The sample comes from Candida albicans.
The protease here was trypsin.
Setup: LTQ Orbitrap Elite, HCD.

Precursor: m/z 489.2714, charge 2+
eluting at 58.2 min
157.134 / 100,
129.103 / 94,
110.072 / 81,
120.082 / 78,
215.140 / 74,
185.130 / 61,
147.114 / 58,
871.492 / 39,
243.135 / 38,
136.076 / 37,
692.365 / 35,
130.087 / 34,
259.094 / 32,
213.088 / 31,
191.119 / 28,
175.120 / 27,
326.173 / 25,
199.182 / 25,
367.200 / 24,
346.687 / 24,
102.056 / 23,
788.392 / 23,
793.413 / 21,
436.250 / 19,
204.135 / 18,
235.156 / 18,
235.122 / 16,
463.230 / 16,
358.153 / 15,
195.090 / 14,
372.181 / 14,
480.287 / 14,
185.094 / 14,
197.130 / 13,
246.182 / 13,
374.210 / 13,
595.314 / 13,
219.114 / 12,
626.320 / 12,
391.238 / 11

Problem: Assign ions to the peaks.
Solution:
mz,ion
147.114,y1 +K
204.135,y2 +G
367.200,y3 +Y
480.287,y4 +L
595.314,y5 +D
692.365,y6 +P
346.687,y6^2
793.413,y7 +T
185.130,b2 +AL
129.103,y1-18
130.087,y1-17
157.134,a2
326.173,int PDL
136.076,imm Y

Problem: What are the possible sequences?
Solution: ALTPDLYGK
Estimated confidence: 0.99
Competing matches: none found

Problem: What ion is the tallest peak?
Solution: m/z 157.134 is due to a2, that is, the first 2 residues (AL), charge 1+, minus CO.

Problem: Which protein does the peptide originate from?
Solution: Van1p (VAN1, A0A1D8PKT1), residues 5 to 13.

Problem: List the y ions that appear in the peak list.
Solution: y1, y2, y3, y4, y5, y6 and y7.